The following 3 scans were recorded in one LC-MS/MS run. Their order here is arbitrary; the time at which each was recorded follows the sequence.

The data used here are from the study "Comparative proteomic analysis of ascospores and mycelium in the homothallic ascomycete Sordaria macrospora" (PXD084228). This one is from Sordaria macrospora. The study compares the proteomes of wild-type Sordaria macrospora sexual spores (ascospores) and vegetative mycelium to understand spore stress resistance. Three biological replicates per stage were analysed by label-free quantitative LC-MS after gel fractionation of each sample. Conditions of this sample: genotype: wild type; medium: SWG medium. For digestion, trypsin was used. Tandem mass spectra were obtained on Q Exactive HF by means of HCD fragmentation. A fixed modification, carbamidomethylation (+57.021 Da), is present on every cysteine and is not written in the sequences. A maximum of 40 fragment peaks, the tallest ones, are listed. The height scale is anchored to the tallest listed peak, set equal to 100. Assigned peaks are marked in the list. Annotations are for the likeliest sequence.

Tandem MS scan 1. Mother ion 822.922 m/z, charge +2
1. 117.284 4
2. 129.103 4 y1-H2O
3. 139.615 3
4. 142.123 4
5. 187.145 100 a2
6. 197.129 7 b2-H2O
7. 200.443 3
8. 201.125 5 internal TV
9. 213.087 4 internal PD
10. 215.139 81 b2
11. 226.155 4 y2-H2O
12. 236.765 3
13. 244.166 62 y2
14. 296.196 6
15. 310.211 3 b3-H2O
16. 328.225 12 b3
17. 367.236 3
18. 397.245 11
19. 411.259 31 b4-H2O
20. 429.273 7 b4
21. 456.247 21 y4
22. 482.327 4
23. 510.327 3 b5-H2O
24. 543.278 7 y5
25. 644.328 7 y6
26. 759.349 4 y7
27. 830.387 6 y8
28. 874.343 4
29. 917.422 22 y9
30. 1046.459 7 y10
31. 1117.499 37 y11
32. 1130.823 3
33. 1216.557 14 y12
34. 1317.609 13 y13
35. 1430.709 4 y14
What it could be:
#1 TILTVAESADTSPDPK, probability 0.99
Retention time: 36.1 min

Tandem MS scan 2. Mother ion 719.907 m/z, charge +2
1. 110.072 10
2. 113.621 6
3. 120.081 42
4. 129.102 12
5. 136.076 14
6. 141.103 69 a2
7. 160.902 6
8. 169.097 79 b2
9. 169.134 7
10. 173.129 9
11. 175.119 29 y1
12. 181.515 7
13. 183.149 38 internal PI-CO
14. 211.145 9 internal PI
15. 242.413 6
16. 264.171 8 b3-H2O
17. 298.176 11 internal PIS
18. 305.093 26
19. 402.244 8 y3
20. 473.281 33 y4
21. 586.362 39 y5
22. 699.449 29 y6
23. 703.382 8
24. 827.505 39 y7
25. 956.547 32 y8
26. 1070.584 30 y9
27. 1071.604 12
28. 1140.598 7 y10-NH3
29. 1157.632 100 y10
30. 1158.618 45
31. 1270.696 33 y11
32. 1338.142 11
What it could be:
#1 APISNEQLLANLR, probability 0.99
Retention time: 45.4 min

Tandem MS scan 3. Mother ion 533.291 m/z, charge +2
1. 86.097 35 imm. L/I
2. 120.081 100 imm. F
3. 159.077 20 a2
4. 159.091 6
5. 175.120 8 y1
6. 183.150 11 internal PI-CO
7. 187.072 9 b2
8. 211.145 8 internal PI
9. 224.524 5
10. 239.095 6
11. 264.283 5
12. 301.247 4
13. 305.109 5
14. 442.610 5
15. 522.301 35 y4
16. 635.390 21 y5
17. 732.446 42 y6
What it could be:
#1 DAFPIFSIR, probability 0.99
Retention time: 66.9 min